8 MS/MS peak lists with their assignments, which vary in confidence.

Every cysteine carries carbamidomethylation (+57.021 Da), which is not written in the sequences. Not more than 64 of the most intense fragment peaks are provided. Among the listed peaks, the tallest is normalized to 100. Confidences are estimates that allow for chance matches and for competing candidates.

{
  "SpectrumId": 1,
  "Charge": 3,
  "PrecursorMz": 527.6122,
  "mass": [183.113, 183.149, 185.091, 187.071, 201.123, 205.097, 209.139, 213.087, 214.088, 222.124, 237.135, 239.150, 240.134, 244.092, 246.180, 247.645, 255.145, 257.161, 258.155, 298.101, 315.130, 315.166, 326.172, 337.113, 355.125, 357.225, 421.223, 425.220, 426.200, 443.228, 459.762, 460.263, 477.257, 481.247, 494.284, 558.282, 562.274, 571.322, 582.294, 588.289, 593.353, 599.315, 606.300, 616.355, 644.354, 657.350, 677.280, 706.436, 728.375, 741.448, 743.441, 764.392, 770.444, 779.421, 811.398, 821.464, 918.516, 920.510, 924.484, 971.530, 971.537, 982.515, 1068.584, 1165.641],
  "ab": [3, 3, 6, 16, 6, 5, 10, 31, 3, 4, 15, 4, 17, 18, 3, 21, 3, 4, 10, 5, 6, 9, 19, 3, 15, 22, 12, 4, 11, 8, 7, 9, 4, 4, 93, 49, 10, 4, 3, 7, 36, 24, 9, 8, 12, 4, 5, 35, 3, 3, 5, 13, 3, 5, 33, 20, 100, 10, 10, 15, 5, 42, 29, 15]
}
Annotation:
m/z 421.22: y3
m/z 558.28: y4
m/z 657.35: y5
m/z 982.52: y8
m/z 257.16: b2
m/z 443.23: b4
m/z 599.32: b6
m/z 811.40: b8
m/z 924.48: b9
m/z 258.16: y2-64
m/z 357.23: y3-64
m/z 494.28: y4-64
m/z 593.35: y5-64
m/z 706.44: y6-64
m/z 821.46: y7-64
m/z 918.52: y8-64
m/z 239.15: b2-18
m/z 240.13: b2-17
m/z 426.20: b4-17
m/z 582.29: b6-17
m/z 571.32: a6
m/z 244.09: internal GEG
m/z 315.13: internal QGE
m/z 326.17: internal PDL
Suggested sequence: KQGEGVPDLVHVM(ox)R
Confidence in the match: confident
Error: +0.4 ppm | Bond coverage: 7 of 13 | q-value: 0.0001

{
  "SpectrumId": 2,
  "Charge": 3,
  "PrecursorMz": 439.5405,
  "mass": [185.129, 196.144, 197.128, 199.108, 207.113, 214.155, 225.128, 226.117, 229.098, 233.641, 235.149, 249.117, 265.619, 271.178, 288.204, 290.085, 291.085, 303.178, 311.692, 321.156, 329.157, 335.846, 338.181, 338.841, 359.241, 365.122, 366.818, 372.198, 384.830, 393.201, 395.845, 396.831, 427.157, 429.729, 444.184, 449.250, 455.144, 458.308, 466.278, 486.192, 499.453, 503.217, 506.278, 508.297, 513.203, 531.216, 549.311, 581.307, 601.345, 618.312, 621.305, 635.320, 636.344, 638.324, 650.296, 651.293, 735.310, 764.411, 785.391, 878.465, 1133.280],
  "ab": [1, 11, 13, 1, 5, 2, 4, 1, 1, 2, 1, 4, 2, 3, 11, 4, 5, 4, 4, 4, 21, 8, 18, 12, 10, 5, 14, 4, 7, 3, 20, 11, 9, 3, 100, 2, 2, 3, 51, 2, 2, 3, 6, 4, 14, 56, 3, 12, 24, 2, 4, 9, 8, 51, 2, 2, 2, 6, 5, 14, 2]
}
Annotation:
m/z 338.18: y2
m/z 466.28: y3
m/z 233.64: y3^2
m/z 581.31: y4
m/z 638.32: y5
m/z 785.39: y6
m/z 393.20: y6^2
m/z 329.16: b3
m/z 444.18: b4
m/z 531.22: b5
m/z 735.31: b7
m/z 321.16: y2-17
m/z 449.25: y3-17
m/z 225.13: y3-17^2
m/z 621.31: y5-17
m/z 427.16: b4-17
m/z 513.20: b5-18
m/z 503.22: a5
Suggested sequence: RGDDSFGDKYR at M+1
Confidence in the match: fairly confident
Bond coverage: 7 of 10

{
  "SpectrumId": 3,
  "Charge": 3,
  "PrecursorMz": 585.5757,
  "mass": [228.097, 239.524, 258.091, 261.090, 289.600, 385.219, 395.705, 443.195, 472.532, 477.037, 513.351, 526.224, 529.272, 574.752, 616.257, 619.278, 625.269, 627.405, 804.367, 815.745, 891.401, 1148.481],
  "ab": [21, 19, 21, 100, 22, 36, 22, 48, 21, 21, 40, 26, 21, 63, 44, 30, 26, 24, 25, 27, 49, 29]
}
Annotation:
m/z 385.22: y3
m/z 804.37: y7
m/z 891.40: y8
m/z 526.22: y9^2
m/z 1148.48: y10
m/z 625.27: y11^2
m/z 261.09: b2
m/z 616.26: y11-18^2
m/z 258.09: internal PC
Suggested sequence: (ac)-AM(ox)TGSTPCSSMSNHTK
Confidence in the match: fairly confident
Error: -1.0 ppm | Bond coverage: 7 of 15 | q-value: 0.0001

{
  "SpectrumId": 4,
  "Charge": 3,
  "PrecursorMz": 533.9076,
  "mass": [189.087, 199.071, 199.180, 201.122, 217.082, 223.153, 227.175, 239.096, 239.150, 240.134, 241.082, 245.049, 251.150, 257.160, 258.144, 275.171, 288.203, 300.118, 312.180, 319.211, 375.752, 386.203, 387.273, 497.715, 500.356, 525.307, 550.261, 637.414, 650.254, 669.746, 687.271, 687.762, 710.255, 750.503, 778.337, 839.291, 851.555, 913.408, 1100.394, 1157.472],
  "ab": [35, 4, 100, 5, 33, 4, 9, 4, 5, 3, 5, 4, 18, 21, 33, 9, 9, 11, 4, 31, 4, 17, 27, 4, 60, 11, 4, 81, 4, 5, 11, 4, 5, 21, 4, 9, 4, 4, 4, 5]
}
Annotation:
m/z 1157.47: y9
m/z 687.27: y11^2
m/z 227.18: b2
m/z 199.18: a2
Suggested sequence: LIESMEEFDEETK
Confidence in the match: tentative

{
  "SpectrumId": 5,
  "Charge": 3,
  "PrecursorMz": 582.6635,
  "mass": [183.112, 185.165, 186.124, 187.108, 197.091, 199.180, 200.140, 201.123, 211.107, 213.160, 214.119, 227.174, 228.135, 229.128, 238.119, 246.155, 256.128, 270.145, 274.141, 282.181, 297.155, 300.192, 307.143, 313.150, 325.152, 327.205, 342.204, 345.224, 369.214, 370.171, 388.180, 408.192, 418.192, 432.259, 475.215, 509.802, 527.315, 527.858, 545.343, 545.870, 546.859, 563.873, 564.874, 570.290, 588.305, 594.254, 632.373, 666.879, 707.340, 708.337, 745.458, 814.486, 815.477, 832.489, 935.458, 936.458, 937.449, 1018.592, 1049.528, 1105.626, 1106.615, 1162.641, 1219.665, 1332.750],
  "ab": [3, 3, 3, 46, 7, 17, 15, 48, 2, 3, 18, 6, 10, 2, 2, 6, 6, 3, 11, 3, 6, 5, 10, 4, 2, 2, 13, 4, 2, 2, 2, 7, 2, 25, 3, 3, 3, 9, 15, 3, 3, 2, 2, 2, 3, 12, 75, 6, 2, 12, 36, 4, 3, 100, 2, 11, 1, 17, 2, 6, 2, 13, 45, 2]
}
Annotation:
m/z 588.31: y4
m/z 1106.62: y9
m/z 1219.67: y10
m/z 1332.75: y11
m/z 666.88: y11^2
m/z 228.14: b3
m/z 570.29: y4-18
m/z 200.14: a3
Suggested sequence: AGVWLLPPPARCPRR
Confidence in the match: fairly confident
Error: +0.9 ppm | Bond coverage: 5 of 14 | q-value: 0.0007

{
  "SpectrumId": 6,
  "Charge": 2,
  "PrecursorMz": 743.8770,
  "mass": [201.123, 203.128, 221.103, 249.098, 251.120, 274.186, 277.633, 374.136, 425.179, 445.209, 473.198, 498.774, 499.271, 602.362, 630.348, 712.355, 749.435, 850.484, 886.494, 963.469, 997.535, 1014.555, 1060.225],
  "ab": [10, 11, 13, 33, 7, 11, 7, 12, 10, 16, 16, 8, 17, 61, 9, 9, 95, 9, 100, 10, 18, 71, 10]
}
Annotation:
m/z 274.19: y2
m/z 602.36: y5
m/z 749.44: y6
m/z 886.49: y7
m/z 1014.56: y8
m/z 374.14: b3
m/z 473.20: b4
m/z 997.54: y8-17
m/z 498.77: y8-18^2
m/z 499.27: y8-17^2
m/z 445.21: a4
Suggested sequence: (pyro)-QDFVQHFSQIVR
Confidence in the match: confident
Error: +2.0 ppm | Bond coverage: 6 of 11 | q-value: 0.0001

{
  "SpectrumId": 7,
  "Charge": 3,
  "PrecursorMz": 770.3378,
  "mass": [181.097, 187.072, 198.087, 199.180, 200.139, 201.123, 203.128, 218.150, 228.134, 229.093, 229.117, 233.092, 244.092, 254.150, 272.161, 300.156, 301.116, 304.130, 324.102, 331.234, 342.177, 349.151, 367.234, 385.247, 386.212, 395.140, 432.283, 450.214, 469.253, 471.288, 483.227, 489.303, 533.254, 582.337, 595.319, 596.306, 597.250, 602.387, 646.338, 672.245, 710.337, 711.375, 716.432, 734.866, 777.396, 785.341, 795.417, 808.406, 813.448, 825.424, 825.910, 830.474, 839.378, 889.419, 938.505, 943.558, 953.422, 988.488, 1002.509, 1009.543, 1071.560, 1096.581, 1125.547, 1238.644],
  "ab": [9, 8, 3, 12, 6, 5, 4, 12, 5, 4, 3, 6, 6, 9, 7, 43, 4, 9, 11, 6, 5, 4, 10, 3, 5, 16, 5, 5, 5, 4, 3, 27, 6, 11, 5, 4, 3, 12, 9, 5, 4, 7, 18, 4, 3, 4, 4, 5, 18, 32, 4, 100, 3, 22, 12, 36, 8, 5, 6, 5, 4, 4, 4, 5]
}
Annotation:
m/z 450.21: y3
m/z 597.25: y4
m/z 710.34: y5
m/z 839.38: y6
m/z 953.42: y7
m/z 324.10: b2
m/z 395.14: b3
m/z 672.25: b5
m/z 533.25: y4-64
m/z 646.34: y5-64
m/z 889.42: y7-64
m/z 1002.51: y8-64
Suggested sequence: YCAYNIGDQSAINELM(ox)QM(ox)R
Confidence in the match: fairly confident
Error: -0.3 ppm | Bond coverage: 8 of 18 | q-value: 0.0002

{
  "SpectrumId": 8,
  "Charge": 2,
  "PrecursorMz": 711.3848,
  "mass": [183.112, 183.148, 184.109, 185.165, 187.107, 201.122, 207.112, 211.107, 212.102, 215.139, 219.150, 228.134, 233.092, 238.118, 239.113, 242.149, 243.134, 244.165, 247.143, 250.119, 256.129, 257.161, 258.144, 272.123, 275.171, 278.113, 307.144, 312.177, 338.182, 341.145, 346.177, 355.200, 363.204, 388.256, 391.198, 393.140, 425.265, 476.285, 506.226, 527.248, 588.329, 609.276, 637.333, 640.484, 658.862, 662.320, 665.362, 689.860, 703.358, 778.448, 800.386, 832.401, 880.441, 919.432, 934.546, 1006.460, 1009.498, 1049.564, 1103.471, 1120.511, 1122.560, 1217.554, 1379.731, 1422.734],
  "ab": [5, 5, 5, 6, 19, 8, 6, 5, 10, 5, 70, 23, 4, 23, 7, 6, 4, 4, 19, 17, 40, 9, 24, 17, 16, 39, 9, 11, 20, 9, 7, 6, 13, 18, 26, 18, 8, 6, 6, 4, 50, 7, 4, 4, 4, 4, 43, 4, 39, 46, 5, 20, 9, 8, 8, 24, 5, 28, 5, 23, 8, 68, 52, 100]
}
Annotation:
m/z 275.17: y2
m/z 388.26: y3
m/z 665.36: y6
m/z 778.45: y7
m/z 934.55: y9
m/z 1049.56: y10
m/z 187.11: b2
m/z 257.16: y2-18
m/z 258.14: y2-17
m/z 256.13: b3-18
m/z 355.20: b4-18
m/z 527.25: b6-18
m/z 228.13: internal LGG
m/z 272.12: internal VDG
m/z 278.11: internal GGY
m/z 391.20: internal LGGY
Suggested sequence: VSSVDGVLGGYIQK
Confidence in the match: confident
Error: -0.8 ppm | Bond coverage: 7 of 13 | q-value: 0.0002

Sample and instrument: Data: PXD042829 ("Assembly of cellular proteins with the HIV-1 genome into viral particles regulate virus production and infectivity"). The material is from Homo sapiens. Proteolytic enzyme: trypsin. Instrument used: Q Exactive. These are deconvoluted peaks, so an ion of higher charge, the precursor included, can appear at its 1+ m/z.